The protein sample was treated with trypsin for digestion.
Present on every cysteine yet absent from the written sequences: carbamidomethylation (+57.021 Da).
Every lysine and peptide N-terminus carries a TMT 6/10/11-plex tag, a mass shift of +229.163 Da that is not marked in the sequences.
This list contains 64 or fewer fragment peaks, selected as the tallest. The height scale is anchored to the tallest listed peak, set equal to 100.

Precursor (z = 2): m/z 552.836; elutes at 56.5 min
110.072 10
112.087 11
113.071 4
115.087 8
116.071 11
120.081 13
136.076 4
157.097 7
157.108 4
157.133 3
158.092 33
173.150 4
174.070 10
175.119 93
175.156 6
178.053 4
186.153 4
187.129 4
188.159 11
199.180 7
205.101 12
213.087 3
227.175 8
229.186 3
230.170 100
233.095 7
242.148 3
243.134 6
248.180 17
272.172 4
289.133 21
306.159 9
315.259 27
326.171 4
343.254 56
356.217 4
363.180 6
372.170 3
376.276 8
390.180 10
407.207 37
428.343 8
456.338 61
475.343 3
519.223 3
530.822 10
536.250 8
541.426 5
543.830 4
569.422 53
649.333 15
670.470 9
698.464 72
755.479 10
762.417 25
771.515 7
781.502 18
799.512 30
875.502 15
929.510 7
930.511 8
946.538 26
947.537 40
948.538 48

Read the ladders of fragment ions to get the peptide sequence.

The neutral mass calculated from the precursor m/z 552.836 and charge 2+ is 1103.657 Da.

y series read C-terminus first; origin at water plus a proton (19.018):
y1 175.119: +156.101 = R
y2 306.159: +131.040 = M
y3 407.207: +101.048 = T
y4 536.250: +129.043 = E
y5 649.333: +113.083 = L/I
y6 762.417: +113.084 = L/I
End of the y ladder to MH+: 342.25 = L/I with the terminal +229.16

b series (read from the N-terminus; start 1.007, a proton):
b1 343.254: +342.247 = L/I with the terminal +229.16
b2 456.338: +113.084 = L/I
b3 569.422: +113.084 = L/I
b4 698.464: +129.042 = E
b5 799.512: +101.048 = T
Last b ion to MH+ minus water: 287.14 = perhaps M + R, or T + W (order unknown)

For the matched peptide, LLLETMR, the calculated mass is 1103.658 Da. The steps do not tell L from I, so the letters chosen there are not shown by the ladders.

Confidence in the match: confident, 99%
Ions assigned:
y1+ +R	175.119
y2+ +M	306.159
y3+ +T	407.207
y4+ +E	536.250
y5+ +L	649.333
y6+ +L	762.417
b1+ +L	343.254
b2+ +L	456.338
b3+ +L	569.422
b4+ +E	698.464
b5+ +T	799.512
y1-H2O+	157.108
y1-NH3+	158.092
y2-NH3+	289.133
y3-NH3+	390.180
y4-NH3+	519.223
b5-H2O+	781.502
a1+	315.259
a2+	428.343
a3+	541.426
a4+	670.470
a5+	771.515
prec-H2O++	543.830
internal-LL-CO	199.180
internal-TM-CO	205.101
internal-LL	227.175
internal-TM	233.095
internal-LE	243.134
internal-LLE	356.217
immonium R-NH3	112.087
cleaved tag	230.170